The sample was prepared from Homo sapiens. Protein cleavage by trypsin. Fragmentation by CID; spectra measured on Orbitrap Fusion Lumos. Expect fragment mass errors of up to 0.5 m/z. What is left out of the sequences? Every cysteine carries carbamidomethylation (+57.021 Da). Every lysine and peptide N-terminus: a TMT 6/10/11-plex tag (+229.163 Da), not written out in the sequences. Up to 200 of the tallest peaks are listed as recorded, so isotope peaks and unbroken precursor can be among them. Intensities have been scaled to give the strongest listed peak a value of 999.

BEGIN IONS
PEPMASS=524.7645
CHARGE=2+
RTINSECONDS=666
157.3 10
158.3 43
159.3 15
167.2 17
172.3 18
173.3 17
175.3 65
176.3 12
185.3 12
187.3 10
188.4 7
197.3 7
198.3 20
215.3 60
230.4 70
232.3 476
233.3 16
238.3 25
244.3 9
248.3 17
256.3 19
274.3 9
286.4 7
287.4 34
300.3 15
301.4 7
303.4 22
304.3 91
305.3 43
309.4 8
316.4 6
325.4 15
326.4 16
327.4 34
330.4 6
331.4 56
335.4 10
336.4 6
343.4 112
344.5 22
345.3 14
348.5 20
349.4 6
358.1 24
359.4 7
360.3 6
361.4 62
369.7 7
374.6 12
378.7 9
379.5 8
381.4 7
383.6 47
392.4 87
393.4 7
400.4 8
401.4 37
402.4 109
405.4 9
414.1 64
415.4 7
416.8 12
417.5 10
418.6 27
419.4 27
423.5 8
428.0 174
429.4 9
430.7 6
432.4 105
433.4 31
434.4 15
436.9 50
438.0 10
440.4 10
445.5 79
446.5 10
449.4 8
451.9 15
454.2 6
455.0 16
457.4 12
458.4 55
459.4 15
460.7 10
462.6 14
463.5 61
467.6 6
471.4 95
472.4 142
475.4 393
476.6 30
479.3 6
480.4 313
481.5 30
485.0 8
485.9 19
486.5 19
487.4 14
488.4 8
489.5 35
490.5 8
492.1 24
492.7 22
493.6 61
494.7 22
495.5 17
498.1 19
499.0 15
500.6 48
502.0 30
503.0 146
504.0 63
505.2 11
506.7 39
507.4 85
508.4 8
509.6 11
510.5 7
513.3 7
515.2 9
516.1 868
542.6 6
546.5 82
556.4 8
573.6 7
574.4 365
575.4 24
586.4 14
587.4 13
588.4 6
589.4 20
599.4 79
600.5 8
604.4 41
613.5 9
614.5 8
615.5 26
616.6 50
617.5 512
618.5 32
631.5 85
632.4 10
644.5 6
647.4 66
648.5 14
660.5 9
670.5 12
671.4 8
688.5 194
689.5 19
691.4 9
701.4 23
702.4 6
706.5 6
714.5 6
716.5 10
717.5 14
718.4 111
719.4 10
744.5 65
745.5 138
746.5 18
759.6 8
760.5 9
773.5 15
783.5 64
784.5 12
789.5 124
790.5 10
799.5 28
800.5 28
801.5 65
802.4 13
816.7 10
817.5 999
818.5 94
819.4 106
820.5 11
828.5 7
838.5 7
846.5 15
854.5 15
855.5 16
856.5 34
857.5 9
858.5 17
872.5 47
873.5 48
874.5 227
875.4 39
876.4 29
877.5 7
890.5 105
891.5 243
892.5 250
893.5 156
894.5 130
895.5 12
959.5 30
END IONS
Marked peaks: 158.3 = y1-NH3+ | 175.3 = y1+ | 215.3 = y2-NH3+ | 232.3 = y2+ | 303.4 = a1+ | 331.4 = b1+ | 343.4 = y3-H2O+ | 361.4 = y3+ | 401.4 = y4-NH3+ | 445.5 = b2+ | 446.5 = b2+ iso1 | 458.4 = y5-NH3+ | 459.4 = y5-NH3+ iso1 | 475.4 = y5+ | 476.6 = y5+ iso1 | 516.1 = prec-H2O++ | 546.5 = a3+ | 574.4 = b3+ | 575.4 = b3+ iso1 | 604.4 = y6+ | 631.5 = b4+ | 632.4 = b4+ iso1 | 688.5 = b5+ | 689.5 = b5+ iso1 | 701.4 = y7-NH3+ | 702.4 = y7-NH3+ iso1 | 718.4 = y7+ | 719.4 = y7+ iso1 | 789.5 = a6+ | 799.5 = b6-H2O+ | 800.5 = b6-NH3+ | 817.5 = b6+ | 818.5 = b6+ iso1 | 856.5 = b7-H2O+ | 857.5 = b7-H2O+ iso1 | 874.5 = b7+ | 875.4 = b7+ iso1
Sequence: TNEGGEGR
Conf.: 0.99
Other contenders: none found
Error: -0.3 ppm
Explained intensity: 46%
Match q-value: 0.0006
Precursor neutral mass: 1047.514 Da
Stretches of unproven order: none